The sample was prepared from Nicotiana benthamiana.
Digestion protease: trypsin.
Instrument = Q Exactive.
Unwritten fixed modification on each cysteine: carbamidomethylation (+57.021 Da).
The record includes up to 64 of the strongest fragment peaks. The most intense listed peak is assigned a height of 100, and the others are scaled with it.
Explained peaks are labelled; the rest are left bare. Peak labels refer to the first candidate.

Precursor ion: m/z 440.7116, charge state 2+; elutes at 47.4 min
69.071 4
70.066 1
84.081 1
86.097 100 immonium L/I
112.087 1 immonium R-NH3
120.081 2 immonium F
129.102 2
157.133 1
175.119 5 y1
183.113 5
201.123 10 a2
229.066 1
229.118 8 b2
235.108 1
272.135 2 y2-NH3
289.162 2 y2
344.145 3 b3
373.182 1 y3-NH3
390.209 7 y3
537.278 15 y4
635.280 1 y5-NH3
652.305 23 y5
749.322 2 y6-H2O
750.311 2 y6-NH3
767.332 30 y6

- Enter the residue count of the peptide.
  A total of 7 residues.

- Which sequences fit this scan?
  {"IDDFTNR": 0.99}

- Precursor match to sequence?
  The error is 0.0 ppm relative to the theoretical m/z of 440.7116.

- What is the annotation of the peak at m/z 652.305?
  The peak at m/z 652.305 comes from y5, that is, the last 5 residues (DFTNR), charge 1+.